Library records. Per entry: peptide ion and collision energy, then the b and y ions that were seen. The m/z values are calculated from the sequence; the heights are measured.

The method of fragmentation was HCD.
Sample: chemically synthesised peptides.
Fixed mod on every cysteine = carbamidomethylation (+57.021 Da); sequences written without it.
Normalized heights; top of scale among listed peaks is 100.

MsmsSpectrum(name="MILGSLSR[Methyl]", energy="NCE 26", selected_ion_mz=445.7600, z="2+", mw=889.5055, ms2={189.135: (1, "y1"), 245.132: (33, "b2"), 276.167: (2, "y2"), 323.698: (3, "y6 2+"), 358.216: (2, "b3"), 389.251: (2, "y3"), 476.283: (6, "y4"), 533.304: (43, "y5"), 646.388: (100, "y6"), 759.472: (7, "y7")})

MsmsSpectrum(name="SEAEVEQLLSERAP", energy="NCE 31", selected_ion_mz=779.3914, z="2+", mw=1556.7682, ms2={116.071: (20, "y1"), 187.108: (7, "y2"), 217.082: (67, "b2"), 288.119: (51, "b3"), 343.209: (33, "y3"), 417.162: (57, "b4"), 472.251: (13, "y4"), 516.230: (18, "b5"), 559.283: (100, "y5"), 672.367: (67, "y6"), 785.452: (49, "y7"), 913.510: (54, "y8"), 1042.553: (94, "y9"), 1141.621: (55, "y10"), 1270.664: (17, "y11"), 1341.701: (16, "y12")})

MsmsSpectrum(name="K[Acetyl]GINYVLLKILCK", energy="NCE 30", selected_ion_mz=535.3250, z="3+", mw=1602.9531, ms2={147.113: (7, "y1"), 171.113: (3, "b3 2+"), 228.134: (22, "b2"), 307.143: (17, "y2"), 331.207: (10, "y5 2+"), 341.218: (14, "b3"), 359.200: (6, "b6 2+"), 387.749: (10, "y6 2+"), 415.742: (2, "b7 2+"), 420.228: (17, "y3"), 444.291: (15, "y7 2+"), 455.261: (12, "b4"), 493.825: (8, "y8 2+"), 533.312: (28, "y4"), 575.357: (12, "y9 2+"), 592.874: (5, "b10 2+"), 618.325: (40, "b5"), 632.378: (48, "y10 2+"), 649.416: (1, "b11 2+"), 661.407: (33, "y5"), 688.920: (37, "y11 2+"), 717.431: (100, "y12 2+"), 774.491: (34, "y6"), 830.477: (12, "b7"), 887.575: (45, "y7"), 943.561: (4, "b8"), 986.643: (10, "y8"), 1149.706: (3, "y9")})

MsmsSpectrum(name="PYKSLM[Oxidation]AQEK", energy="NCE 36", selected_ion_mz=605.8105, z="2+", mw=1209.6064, ms2={147.113: (34, "y1"), 261.123: (50, "b2"), 276.155: (22, "y2"), 368.189: (2, "y6 2+"), 389.218: (17, "b3"), 404.214: (13, "y3"), 475.251: (40, "y4"), 475.752: (30, "y8 2+"), 476.250: (34, "b4"), 557.284: (13, "y9 2+"), 589.334: (5, "b5"), 622.286: (23, "y5"), 735.371: (26, "y6"), 736.370: (10, "b6"), 807.407: (7, "b7"), 822.403: (100, "y7"), 935.466: (7, "b8"), 950.498: (68, "y8"), 1113.561: (21, "y9")})

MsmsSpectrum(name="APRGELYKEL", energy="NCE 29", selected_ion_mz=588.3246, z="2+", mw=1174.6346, ms2={132.102: (3, "y1"), 261.145: (6, "y2"), 325.198: (2, "b3"), 389.239: (14, "y3"), 458.256: (13, "b8 2+"), 511.262: (7, "b5"), 522.777: (100, "b9 2+"), 552.303: (3, "y4"), 552.806: (2, "y9 2+"), 624.346: (23, "b6"), 787.410: (96, "b7"), 915.505: (45, "b8"), 1044.547: (1, "b9")})

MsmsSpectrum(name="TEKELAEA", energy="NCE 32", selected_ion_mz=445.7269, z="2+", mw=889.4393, ms2={219.098: (9, "y2"), 231.098: (52, "b2"), 336.682: (12, "b6 2+"), 359.193: (24, "b3"), 488.235: (64, "b4"), 601.319: (48, "b5"), 660.356: (52, "y6"), 672.356: (100, "b6")})

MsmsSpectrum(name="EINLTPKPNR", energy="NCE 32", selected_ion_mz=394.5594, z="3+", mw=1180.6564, ms2={175.119: (14, "y1"), 193.611: (2, "y3 2+"), 243.134: (1, "b2"), 257.658: (8, "y4 2+"), 289.162: (3, "y2"), 306.185: (45, "y5 2+"), 356.709: (40, "y6 2+"), 386.215: (100, "y3"), 413.251: (2, "y7 2+"), 470.272: (13, "y8 2+"), 514.310: (20, "y4"), 526.814: (2, "y9 2+"), 611.362: (96, "y5"), 712.410: (20, "y6"), 825.494: (2, "y7")})

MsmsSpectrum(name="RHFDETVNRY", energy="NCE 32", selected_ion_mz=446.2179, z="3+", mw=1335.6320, ms2={147.587: (11, "b2 2+"), 182.081: (100, "y1"), 221.121: (9, "b3 2+"), 276.150: (3, "y4 2+"), 278.635: (73, "b4 2+"), 294.167: (68, "b2"), 338.182: (7, "y2"), 343.156: (17, "b5 2+"), 393.680: (3, "b6 2+"), 441.236: (9, "b3"), 452.225: (63, "y3"), 522.243: (15, "y8 2+"), 551.294: (60, "y4"), 556.263: (44, "b4"), 578.286: (2, "b9 2+"), 652.341: (44, "y5"), 685.305: (29, "b5"), 781.384: (17, "y6"), 786.353: (8, "b6"), 896.411: (14, "y7")})

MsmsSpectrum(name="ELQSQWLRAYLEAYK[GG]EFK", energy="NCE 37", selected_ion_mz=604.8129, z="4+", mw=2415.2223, ms2={147.113: (45, "y1"), 243.134: (26, "b2"), 294.181: (70, "y2"), 333.184: (5, "y4 2+"), 371.193: (5, "b3"), 414.716: (12, "y5 2+"), 423.224: (35, "y3"), 450.235: (5, "y6 2+"), 556.796: (5, "b9 2+"), 571.298: (4, "y8 2+"), 638.328: (12, "b10 2+"), 665.362: (100, "y4"), 766.399: (14, "y11 2+"), 794.910: (5, "b13 2+"), 822.941: (31, "y12 2+"), 828.425: (75, "y5"), 899.462: (86, "y6"), 915.981: (58, "y13 2+"), 980.010: (7, "y14 2+"), 1023.526: (17, "y15 2+"), 1028.505: (46, "y7"), 1112.585: (12, "b9"), 1141.589: (16, "y8"), 1275.648: (9, "b10")})

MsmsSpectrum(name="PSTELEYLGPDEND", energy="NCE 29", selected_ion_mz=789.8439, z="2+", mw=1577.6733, ms2={185.092: (11, "b2"), 248.088: (18, "y2"), 286.140: (6, "b3"), 415.182: (33, "b4"), 528.266: (26, "b5"), 589.210: (33, "y5"), 646.231: (100, "y6"), 657.309: (48, "b6"), 759.316: (26, "y7"), 820.372: (44, "b7"), 922.379: (22, "y8"), 933.456: (24, "b8"), 990.478: (24, "b9")})